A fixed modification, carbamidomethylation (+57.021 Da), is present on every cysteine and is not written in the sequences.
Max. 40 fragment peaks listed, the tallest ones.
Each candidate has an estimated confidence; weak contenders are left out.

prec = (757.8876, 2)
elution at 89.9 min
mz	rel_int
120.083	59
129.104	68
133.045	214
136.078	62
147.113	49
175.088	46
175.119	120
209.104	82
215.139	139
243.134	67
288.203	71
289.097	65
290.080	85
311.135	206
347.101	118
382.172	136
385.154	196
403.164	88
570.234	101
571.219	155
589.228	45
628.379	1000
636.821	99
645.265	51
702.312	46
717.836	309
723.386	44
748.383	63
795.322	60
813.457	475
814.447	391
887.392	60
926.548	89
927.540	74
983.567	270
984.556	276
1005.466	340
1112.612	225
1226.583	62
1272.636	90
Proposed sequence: ELCQ(+0.98)GLGQPGSVLR
Confidence in the match: very high, 99%
PTMs: deamidation on Q4; Elemental formula: C63H107N19O22S; Precursor mass error: +3.1 ppm; Explained intensity: 55%; Backbone bonds with an ion: 8 of 13; Organism: Homo sapiens; Neutral mass: 1513.761 Da
Matched peaks: 175.12 is y1, 288.20 is y2, 628.38 is y6, 813.46 is y8, 926.55 is y9, 983.57 is y10, 1112.61 is y11, 1272.64 is y12, 636.82 is y12(2+), 243.13 is b2, 403.16 is b3, 589.23 is b5, 702.31 is b6, 887.39 is b8, 385.15 is b3-H2O, 571.22 is b5-H2O, 215.14 is a2, 290.08 is int CQ(+0.98), 347.10 is int CQ(+0.98)G

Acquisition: Sample species: Homo sapiens. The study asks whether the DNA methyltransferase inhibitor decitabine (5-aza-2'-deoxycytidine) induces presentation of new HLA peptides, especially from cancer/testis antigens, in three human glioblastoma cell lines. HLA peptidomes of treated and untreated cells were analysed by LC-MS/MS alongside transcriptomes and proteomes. How were the ions fragmented? By HCD.